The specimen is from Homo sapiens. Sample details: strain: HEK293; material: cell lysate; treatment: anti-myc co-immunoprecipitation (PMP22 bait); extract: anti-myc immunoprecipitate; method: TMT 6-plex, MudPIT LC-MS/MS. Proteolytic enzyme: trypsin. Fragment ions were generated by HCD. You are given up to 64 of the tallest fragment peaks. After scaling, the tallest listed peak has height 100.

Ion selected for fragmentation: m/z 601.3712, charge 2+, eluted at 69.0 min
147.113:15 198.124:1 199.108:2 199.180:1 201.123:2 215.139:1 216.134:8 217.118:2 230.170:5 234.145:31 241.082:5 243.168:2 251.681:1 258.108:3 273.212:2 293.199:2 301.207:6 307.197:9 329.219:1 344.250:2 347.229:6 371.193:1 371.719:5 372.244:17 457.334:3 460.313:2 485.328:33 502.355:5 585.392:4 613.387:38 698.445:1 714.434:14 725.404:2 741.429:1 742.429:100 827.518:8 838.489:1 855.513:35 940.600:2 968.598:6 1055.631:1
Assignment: QLAELAISK(tmt)
Confidence: 0.55
Measured neutral mass: 1200.728 Da
Identified fragments: 372.244 y5-NH3++, 230.170 intact tag